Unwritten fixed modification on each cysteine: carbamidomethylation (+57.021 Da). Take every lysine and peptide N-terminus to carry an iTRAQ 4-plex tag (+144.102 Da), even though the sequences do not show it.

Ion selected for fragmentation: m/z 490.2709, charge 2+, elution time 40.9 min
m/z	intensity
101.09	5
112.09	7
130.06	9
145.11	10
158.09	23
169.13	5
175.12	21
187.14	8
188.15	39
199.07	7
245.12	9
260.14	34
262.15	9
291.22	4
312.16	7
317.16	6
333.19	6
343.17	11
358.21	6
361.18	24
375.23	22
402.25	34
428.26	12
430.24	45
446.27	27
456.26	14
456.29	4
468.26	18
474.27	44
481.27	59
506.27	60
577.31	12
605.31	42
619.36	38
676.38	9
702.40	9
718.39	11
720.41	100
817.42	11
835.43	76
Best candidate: DTLMISR (0.99)
Mods: only the fixed ones
Chemical formula: C38[13C]3H74N11[15N]O13S
Calculated mass: 978.5290 Da
Cleavages seen: 6 of 6
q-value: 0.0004
Measured neutral mass: 978.527 Da
Order not fixed by the main ion series: none
Explained peaks: 175.12 is y1, 262.15 is y2, 375.23 is y3, 506.27 is y4, 619.36 is y5, 720.41 is y6, 260.14 is b1, 361.18 is b2, 474.27 is b3, 605.31 is b4, 718.39 is b5, 158.09 is y1-NH3, 245.12 is y2-NH3, 358.21 is y3-NH3, 702.40 is y6-H2O, 343.17 is b2-H2O, 456.26 is b3-H2O, 333.19 is a2, 446.27 is a3, 577.31 is a4, 481.27 is p-H2O^2+, 112.09 is imm R-NH3, 145.11 is whole tag

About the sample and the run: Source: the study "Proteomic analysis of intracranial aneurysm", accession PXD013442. organism=Homo sapiens. The sample: material: brain vessel tissue; groups in itraq mix: control and three intracranial aneurysm subgroups (pooled). The peptides result from digestion with trypsin. Fragmentation was carried out by HCD, with LTQ Orbitrap as the instrument.